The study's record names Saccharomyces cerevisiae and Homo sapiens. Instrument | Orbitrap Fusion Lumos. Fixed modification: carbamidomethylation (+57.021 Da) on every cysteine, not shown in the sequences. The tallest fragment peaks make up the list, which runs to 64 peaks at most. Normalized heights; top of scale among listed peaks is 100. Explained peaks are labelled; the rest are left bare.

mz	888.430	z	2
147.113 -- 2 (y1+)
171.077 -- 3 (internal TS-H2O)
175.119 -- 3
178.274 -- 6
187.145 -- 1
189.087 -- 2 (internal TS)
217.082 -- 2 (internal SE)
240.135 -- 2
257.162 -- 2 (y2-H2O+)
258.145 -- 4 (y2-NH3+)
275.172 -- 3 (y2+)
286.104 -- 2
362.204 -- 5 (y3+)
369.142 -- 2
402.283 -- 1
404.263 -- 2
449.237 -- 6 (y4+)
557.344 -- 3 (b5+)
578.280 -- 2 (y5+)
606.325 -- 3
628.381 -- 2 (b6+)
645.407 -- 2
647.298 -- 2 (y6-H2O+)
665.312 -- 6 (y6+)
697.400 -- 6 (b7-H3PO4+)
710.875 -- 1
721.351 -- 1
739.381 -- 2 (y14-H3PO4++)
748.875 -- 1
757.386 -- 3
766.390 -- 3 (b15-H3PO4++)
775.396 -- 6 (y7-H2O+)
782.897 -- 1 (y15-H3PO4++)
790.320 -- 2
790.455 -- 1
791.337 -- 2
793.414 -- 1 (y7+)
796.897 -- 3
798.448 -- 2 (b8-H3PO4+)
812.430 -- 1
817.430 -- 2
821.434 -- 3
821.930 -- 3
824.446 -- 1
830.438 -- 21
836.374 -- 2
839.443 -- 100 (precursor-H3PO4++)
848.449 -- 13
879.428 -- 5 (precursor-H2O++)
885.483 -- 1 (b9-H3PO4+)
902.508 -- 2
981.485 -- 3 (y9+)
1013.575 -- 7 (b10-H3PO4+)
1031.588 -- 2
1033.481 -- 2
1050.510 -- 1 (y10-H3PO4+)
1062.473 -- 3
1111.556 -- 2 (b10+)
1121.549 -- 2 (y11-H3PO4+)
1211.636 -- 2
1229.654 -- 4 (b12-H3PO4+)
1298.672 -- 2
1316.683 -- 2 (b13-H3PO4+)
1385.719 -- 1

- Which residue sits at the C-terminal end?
  The residue is lysine (K).

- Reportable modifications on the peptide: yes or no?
  Yes, the peptide is modified: phosphorylation on S7.

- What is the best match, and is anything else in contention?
  LSSLRAS[Phospho]TSKSESSQK 95%

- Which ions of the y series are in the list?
  y1, y2, y3, y4, y5, y6, y7 and y9.

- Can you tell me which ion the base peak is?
  m/z 839.443 is labelled precursor-H3PO4++, which refers to the whole peptide after loss of phosphoric acid.